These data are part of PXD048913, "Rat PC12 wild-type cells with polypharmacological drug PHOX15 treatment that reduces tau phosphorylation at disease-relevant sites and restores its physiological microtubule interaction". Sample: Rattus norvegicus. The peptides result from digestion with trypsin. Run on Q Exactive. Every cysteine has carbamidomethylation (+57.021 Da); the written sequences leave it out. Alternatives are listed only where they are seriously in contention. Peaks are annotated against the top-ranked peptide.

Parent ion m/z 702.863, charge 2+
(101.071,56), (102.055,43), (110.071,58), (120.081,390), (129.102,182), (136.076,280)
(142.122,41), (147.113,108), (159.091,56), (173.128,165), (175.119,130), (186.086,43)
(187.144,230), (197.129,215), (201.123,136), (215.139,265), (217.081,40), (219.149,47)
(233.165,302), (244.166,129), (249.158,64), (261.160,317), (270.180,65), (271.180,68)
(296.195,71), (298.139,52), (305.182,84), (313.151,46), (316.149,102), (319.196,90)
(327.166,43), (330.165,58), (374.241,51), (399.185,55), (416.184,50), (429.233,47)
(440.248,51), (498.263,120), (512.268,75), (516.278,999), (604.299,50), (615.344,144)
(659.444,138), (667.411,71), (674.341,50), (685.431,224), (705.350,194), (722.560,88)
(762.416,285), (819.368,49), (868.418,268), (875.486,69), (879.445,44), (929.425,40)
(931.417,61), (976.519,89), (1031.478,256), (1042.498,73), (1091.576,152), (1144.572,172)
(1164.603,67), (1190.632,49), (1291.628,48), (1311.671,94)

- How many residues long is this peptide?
  11 amino acid residues.

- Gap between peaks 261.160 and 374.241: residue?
  The peaks are 113.081 apart, matching leucine or isoleucine (L/I) with residue mass 113.084.

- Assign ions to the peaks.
  175.12: y1, 604.30: y5, 705.35: y6, 868.42: y7, 1031.48: y8, 1144.57: y9, 1291.63: y10, 261.16: b2, 374.24: b3, 233.17: a2, 330.17: int(TVE), 102.06: E immonium, 120.08: F immonium, 136.08: Y immonium

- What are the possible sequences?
  LFLYYTVENSR
How sure: confident, 99%
Probably co-isolated: LTVDTIFVPNTGK, 2+, precursor 702.89. Ions: 147.11: y1, 215.14: b2, 305.18: y3, 429.23: b4, 516.28: y5, 615.34: y6, 762.42: y7, 1091.58: y10